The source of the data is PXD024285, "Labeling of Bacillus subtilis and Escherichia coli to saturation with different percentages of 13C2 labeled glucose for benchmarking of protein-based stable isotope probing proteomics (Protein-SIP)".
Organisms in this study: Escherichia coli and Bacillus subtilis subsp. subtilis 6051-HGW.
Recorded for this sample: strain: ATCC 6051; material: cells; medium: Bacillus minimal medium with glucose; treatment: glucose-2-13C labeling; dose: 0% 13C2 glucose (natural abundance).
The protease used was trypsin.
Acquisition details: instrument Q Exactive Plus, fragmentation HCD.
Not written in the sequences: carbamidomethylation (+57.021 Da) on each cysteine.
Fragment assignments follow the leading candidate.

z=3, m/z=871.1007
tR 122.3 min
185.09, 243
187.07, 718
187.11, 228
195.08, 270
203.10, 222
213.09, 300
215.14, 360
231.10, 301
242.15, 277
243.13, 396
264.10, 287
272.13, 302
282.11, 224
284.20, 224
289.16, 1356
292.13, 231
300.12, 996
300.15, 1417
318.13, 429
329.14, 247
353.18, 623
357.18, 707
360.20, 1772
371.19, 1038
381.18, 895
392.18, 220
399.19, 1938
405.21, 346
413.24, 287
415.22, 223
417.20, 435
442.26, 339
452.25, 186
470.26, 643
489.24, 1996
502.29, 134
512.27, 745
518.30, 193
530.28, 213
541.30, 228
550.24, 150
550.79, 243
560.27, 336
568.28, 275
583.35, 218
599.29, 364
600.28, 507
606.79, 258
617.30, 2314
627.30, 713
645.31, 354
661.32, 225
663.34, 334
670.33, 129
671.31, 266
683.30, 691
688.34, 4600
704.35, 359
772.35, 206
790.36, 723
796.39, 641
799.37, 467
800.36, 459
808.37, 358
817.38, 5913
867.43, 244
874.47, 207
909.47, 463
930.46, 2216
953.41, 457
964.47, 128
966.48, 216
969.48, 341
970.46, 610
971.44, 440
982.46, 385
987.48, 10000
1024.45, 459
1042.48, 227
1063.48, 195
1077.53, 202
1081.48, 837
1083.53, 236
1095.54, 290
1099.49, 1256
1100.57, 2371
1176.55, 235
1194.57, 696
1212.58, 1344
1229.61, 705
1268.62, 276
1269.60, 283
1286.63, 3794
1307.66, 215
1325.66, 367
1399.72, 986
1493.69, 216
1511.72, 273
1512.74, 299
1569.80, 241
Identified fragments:
  289.16 y2 +NR
  360.20 y3 +A
  489.24 y4 +E
  617.30 y5 +Q
  688.34 y6 +A
  817.38 y7 +E
  930.46 y8 +I
  987.48 y9 +G
  1100.57 y10 +L
  550.79 y10(2+)
  1229.61 y11 +E
  1286.63 y12 +G
  1399.72 y13 +I
  231.10 b2 +ET
  318.13 b3 +S
  417.20 b4 +V
  530.28 b5 +L
  645.31 b6 +D
  808.37 b7 +Y
  1042.48 b9 +YA
  1099.49 b10 +G
  1212.58 b11 +L
  1325.66 b12 +I
  1511.72 b14 +GE
  272.13 y2-NH3
  599.29 y5-H2O
  600.28 y5-NH3
  671.31 y6-NH3
  799.37 y7-H2O
  800.36 y7-NH3
  969.48 y9-H2O
  970.46 y9-NH3
  606.79 y11-NH3(2+)
  1268.62 y12-H2O
  1269.60 y12-NH3
  213.09 b2-H2O
  300.12 b3-H2O
  399.19 b4-H2O
  512.27 b5-H2O
  627.30 b6-H2O
  790.36 b7-H2O
  1024.45 b9-H2O
  1081.48 b10-H2O
  1194.57 b11-H2O
  1307.66 b12-H2O
  203.10 a2
  187.07 int GE
  187.11 int SV
  215.14 int EL-CO
  242.15 int AGL
  243.13 int EL
  284.20 int GLI
  292.13 int YAG
  300.15 int IGE
  329.14 int EAQ
  357.18 int GELG
  371.19 int GIEA
  392.18 int LDY
  405.21 int YAGL
  413.24 int LIGE
  415.22 int SVLD
ID: ETSVLDYYAGLIGELGIEAQEANR
Confidence: 99%
Modified residues: none
Error: -0.4 ppm
Intensity explained: 84%
Protein match: Flagellar hook-associated protein 1 (flgK, P39810)
Location: 420-443
Organism: Bacillus subtilis
Precursor neutral mass: 2610.280 Da